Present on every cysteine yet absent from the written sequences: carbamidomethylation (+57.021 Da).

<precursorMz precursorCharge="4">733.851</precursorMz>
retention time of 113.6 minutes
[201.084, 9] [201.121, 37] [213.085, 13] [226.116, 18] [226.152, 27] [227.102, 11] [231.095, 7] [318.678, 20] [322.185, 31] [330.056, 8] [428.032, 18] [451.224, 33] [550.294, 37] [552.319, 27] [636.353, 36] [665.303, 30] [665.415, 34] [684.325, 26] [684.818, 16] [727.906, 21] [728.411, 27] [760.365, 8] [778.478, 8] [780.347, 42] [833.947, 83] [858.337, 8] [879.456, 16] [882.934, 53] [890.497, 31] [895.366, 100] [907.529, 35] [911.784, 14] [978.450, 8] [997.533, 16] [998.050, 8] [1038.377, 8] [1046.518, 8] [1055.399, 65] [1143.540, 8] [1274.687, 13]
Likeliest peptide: VARPQILEPRPQS(ph)PDLCDDDVEFR
ID confidence: 90%
Modified residues: phosphorylation on S13; Chemical formula: C122H195N36O44PS; Calculated monoisotopic mass: 2931.3586 Da; Explained intensity: 63%; Protein: Septin-4 (Septin4, A0A096MJN4); Protein positions: 37-60; Taxon: Rattus norvegicus; Order taken from the database: V1-Q5, P9-D15, F23-R24
Identified fragments: {"y2": 322.19, "y3": 451.22, "y3^2": 226.12, "y4": 550.29, "y6": 780.35, "y7": 895.37, "y8": 1055.40, "b5": 552.32, "b7": 778.48, "b8": 907.53, "b15^2": 882.93, "y8-NH3": 1038.38, "b8-NH3": 890.50, "b13-H3PO4^2": 727.91, "b15-H3PO4^2": 833.95, "internal PD": 213.09, "internal EP": 227.10, "b13-H3PO4^2+i": 728.41}

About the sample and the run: Species listed for the study: Macaca mulatta and Rattus norvegicus. Enzyme: trypsin. The mass spectrometer was Q Exactive.